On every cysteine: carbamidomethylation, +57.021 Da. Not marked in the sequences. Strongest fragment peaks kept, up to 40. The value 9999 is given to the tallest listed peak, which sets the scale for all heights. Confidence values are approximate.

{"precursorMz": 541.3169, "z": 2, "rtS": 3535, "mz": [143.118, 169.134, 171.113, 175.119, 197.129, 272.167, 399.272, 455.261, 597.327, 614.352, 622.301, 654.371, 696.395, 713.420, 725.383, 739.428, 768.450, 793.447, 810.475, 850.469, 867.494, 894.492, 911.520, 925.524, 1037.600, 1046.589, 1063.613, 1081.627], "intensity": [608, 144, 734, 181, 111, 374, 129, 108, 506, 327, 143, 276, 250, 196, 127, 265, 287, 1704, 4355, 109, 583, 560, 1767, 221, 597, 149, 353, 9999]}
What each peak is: 175.119 y1 +R; 272.167 y2 +P; 614.352 y4 +WR; 713.420 y5 +V; 911.520 y7 +TP; 171.113 b2 +GI; 597.327 y4-NH3; 696.395 y5-NH3; 894.492 y7-NH3; 793.447 b7-NH3; 143.118 a2; 1081.627 precursor; 169.134 int. PV-CO; 197.129 int. PV
Call: GITPVWRPR
Reliability: 0.99
Modifications: none; Elemental formula: C50H80N16O11; Calculated mass: 1080.6192 Da; Precursor mass error: -0.0 ppm; Matched intensity: 69%; Source protein: Radial spoke head 1 homolog (g.18196, A0A1B6FDP7); Protein positions: 214-222

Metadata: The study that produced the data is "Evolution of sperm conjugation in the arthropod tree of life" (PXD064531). Conditions of this sample: organism: Cuerna striata; material: spermatostyles (pooled from several males); extract: SDS-PAGE gel slice, in-gel tryptic digest; fraction: gel slice 2. Proteins were subjected to digestion with trypsin. Tandem mass spectra were obtained on Orbitrap Fusion Lumos.